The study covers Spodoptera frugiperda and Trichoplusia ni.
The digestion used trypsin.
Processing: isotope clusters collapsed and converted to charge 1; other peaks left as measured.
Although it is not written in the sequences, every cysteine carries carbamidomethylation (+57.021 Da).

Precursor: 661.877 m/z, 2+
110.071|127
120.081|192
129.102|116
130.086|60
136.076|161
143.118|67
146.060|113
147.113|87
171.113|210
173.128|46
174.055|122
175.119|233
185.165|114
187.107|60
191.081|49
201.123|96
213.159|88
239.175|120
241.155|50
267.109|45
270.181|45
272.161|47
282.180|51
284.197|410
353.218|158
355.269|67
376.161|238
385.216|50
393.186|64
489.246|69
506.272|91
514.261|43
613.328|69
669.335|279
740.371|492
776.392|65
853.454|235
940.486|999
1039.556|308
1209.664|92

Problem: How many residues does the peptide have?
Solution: Peptide length = 11 residues.

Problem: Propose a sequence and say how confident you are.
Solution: LGLVSLAYLW(diox)R - very likely

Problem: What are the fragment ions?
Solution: y1 (175.119), y2 (393.186), y3 (506.272), y4 (669.335), y5 (740.371), y6 (853.454), y7 (940.486), y8 (1039.556), y10 (1209.664), b2 (171.113), b3 (284.197), y2-NH3 (376.161), y3-NH3 (489.246), a2 (143.118), int. SL-CO (173.128), int. LV-CO (185.165), int. VS (187.107), int. SL (201.123), int. LV (213.159), int. GLV (270.181), int. SLA (272.161), imm Y (136.076)

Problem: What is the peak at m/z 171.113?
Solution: What appears at m/z 171.113 is b2, namely the first 2 residues (LG), charge 1+.

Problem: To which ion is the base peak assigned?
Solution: Peak at m/z 940.486, assigned y7: the last 7 residues (SLAYLWR), charge 1+.

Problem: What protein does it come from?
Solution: Diphthine--ammonia ligase (SFRICE_001404, A0A2H1WN34, Spodoptera frugiperda), residues 129 to 139; the same sequence is also encoded elsewhere (other genes: 2).

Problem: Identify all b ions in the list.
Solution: b2 and b3.